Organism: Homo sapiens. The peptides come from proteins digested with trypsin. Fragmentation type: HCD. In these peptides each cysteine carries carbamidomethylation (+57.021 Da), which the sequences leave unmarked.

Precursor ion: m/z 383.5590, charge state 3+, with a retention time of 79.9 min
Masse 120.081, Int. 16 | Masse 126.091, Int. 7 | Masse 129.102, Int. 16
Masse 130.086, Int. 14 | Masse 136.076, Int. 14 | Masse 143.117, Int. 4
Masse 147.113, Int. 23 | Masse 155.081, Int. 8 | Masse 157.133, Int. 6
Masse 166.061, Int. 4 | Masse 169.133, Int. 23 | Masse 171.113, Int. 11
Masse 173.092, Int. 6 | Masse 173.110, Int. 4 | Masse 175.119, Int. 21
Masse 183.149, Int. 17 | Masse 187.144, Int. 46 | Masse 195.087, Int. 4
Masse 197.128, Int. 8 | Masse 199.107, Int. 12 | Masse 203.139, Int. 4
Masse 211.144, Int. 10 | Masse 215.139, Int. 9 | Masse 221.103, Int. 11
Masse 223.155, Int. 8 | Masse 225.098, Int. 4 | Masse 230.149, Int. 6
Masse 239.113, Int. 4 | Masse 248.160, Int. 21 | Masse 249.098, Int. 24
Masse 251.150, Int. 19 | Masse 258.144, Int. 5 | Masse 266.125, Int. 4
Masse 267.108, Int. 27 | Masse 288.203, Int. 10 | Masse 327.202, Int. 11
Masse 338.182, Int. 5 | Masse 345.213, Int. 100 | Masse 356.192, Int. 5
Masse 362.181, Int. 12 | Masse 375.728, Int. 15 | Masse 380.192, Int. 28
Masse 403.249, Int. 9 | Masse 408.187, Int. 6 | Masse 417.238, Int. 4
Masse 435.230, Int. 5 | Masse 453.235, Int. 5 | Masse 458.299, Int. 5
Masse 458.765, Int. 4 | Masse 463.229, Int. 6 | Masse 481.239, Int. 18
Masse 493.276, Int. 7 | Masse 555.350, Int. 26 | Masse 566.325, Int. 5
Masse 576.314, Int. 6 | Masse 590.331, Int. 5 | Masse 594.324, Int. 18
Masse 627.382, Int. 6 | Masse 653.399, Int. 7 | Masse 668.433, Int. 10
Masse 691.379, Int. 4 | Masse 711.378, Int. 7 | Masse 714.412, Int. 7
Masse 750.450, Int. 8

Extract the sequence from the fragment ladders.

Neutral mass 1147.655 Da (precursor m/z 383.5590, 3+).

Reading from the C-terminal end, the y series starts at water plus a proton (19.018):
y1 147.113: +128.095 = K
y2 248.160: +101.047 = T
y3 345.213: +97.053 = P
y4 458.299: +113.086 = L/I
y5 555.350: +97.051 = P
y6 668.433: +113.083 = L/I
Step from the last y ion to MH+: 480.23 = residues left unassigned

b ions: N-terminus first, starting mass one proton (1.007):
b2 215.139: +214.132 = a gap that could be L/I + T
b4 481.239: +266.100 = a gap that could be E + H
b5 594.324: +113.085 = L/I
b6 691.379: +97.055 = P

The steps fix [214.132][266.100]LPLPTK, where a mass stands for residues that they leave open. Mass does not tell L from I, so L stands for either.

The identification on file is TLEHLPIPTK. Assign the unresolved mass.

TL weighs 214.132, for the gap of 214.132.
EH weighs 266.102, for the gap of 266.100.
The whole peptide comes to 1147.660 Da, against 1147.655 measured.

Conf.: confident, 99%
Explained peaks: 147.11 y1 +K | 248.16 y2 +T | 345.21 y3 +P | 173.11 y3++ | 458.30 y4 +I | 555.35 y5 +P | 668.43 y6 +L | 403.25 y7++ +H | 215.14 b2 +TL | 481.24 b4 +EH | 594.32 b5 +L | 691.38 b6 +P | 129.10 y1-H2O | 130.09 y1-NH3 | 230.15 y2-H2O | 327.20 y3-H2O | 458.77 y8-H2O++ | 197.13 b2-H2O | 463.23 b4-H2O | 576.31 b5-H2O | 187.14 a2 | 566.33 a5 | 171.11 internal-PT-CO | 183.15 internal-LP-CO | 199.11 internal-PT | 211.14 internal-LP | 223.16 internal-HL-CO | 239.11 internal-EH-CO | 249.10 internal-EH-H2O | 251.15 internal-HL | 267.11 internal-EH | 362.18 internal-LEH-H2O | 380.19 internal-LEH | 493.28 internal-LEHL